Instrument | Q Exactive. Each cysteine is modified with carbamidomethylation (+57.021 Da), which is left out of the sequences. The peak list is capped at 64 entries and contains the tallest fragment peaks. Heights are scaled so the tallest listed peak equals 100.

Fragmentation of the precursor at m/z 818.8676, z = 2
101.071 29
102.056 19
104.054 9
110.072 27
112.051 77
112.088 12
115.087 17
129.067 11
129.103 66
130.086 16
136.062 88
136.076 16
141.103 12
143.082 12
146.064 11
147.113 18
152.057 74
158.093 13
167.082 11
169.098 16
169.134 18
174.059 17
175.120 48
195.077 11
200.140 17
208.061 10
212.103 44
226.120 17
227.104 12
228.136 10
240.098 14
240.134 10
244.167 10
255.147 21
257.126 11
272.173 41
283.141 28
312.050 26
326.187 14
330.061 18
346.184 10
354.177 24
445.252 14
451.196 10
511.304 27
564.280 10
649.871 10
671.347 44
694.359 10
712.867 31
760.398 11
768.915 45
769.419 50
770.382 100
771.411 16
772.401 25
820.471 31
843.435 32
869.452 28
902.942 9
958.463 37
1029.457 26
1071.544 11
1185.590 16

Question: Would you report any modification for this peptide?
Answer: Yes. Modification entry: phosphorylation on S3.

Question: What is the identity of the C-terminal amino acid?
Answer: Arginine, symbol R.

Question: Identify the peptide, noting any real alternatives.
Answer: AAS(ph)AANLDATPEVNGR
P(correct): 99%

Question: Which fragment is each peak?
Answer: 175.120 (y1); 212.103 (b3-H3PO4); 671.347 (y6); 958.463 (y9); 843.435 (y8); 283.141 (b4-H3PO4); 772.401 (y7); 354.177 (b5-H3PO4); 102.056 (imm. E); 115.087 (a2); 1185.590 (y11); 445.252 (y4); 158.093 (y1-NH3); 112.088 (imm. R-NH3); 143.082 (b2); 1071.544 (y10); 257.126 (int(AAN)); 346.184 (y3)

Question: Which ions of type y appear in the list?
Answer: y1, y3, y4, y6, y7, y8, y9, y10 and y11.

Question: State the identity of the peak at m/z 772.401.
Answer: m/z 772.401 corresponds to y7, i.e. the last 7 residues (TPEVNGR), charge 1+.

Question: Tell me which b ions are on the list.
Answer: b2.

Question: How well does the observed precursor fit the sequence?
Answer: Taking 818.8700 as the calculated m/z, the error equals -2.9 ppm.